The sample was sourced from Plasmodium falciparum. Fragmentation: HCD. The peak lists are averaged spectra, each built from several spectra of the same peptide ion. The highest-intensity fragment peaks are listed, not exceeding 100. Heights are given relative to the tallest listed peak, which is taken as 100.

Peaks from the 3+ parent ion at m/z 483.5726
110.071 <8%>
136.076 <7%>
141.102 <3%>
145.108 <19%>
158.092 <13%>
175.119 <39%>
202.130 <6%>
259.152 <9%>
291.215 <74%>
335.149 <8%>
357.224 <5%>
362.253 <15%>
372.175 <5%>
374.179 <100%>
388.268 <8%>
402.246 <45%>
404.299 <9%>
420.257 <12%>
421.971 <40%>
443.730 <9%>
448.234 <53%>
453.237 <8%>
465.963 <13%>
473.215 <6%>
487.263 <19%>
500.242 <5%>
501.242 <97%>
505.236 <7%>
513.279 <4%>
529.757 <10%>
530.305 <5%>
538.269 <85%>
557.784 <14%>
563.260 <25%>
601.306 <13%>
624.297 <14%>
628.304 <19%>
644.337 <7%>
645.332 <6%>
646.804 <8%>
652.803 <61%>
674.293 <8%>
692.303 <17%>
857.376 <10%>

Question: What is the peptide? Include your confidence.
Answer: (+144.10)-GGDINREDIC(+57.02)R (very high)

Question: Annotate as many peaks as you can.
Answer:
mz,ion
175.119,y1 +R
335.149,y2 +C(+57.02)
448.234,y3 +I
563.260,y4 +D
692.303,y5 +E
538.269,y8++ +INR
624.297,y10++ +GD
202.130,b1 +(+144.10)-G
259.152,b2 +G
374.179,b3 +D
487.263,b4 +I
601.306,b5 +N
443.730,b7++ +RE
501.242,b8++ +D
557.784,b9++ +I
158.092,y1-NH3
674.293,y5-H2O
473.215,y7-NH3++
529.757,y8-NH3++
513.279,int INRE
145.108,whole tag

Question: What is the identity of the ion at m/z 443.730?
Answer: The peak at m/z 443.730 belongs to b7++, i.e. the first 7 residues (GGDINRE), charge 2+.

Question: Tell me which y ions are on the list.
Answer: y1, y2, y3, y4, y5, y8 and y10.

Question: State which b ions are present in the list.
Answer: b1, b2, b3, b4, b5, b7, b8 and b9.